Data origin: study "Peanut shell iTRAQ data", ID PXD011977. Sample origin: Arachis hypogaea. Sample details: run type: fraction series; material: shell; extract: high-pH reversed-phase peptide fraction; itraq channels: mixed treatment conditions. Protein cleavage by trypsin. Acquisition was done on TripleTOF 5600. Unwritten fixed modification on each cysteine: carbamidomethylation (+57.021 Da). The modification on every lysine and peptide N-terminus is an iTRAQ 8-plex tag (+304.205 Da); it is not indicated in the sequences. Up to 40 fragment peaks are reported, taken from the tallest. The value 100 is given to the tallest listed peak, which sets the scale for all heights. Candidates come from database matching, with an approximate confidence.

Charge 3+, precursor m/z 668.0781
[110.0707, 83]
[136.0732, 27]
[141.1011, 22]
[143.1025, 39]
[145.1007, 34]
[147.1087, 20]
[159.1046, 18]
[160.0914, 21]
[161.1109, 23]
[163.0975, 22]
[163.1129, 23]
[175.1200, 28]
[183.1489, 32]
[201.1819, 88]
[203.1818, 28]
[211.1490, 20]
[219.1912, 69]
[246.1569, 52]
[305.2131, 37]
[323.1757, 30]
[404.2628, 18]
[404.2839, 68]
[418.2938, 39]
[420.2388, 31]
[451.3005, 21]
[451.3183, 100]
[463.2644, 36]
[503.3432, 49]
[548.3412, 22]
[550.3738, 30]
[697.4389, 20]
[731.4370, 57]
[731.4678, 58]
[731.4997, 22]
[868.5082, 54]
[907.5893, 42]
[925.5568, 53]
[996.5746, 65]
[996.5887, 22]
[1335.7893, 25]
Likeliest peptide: VVIDHGAVPIFVK (secure, 99%)
PTMs: only the fixed ones | Molecular formula: C81[13C]14H156N22[15N]2O22 | Calculated monoisotopic mass: 2001.2236 Da | Precursor mass error: -5.6 ppm | Intensity explained: 39% | Bond coverage: 8 of 12 | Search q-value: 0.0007 | Observed mass: 2001.212 Da
Interpreted peaks:
[110.0707, 83] "immonium H"
[136.0732, 27] "none"
[141.1011, 22] "none"
[143.1025, 39] "none"
[145.1007, 34] "none"
[147.1087, 20] "none"
[159.1046, 18] "none"
[160.0914, 21] "none"
[161.1109, 23] "none"
[163.0975, 22] "none"
[163.1129, 23] "none"
[175.1200, 28] "none"
[183.1489, 32] "none"
[201.1819, 88] "none"
[203.1818, 28] "none"
[211.1490, 20] "none"
[219.1912, 69] "none"
[246.1569, 52] "none"
[305.2131, 37] "intact tag"
[323.1757, 30] "none"
[404.2628, 18] "none"
[404.2839, 68] "b1"
[418.2938, 39] "none"
[420.2388, 31] "none"
[451.3005, 21] "none"
[451.3183, 100] "y1"
[463.2644, 36] "none"
[503.3432, 49] "b2"
[548.3412, 22] "none"
[550.3738, 30] "none"
[697.4389, 20] "none"
[731.4370, 57] "none"
[731.4678, 58] "b4"
[731.4997, 22] "none"
[868.5082, 54] "b5"
[907.5893, 42] "y5"
[925.5568, 53] "b6"
[996.5746, 65] "b7"
[996.5887, 22] "none"
[1335.7893, 25] "none"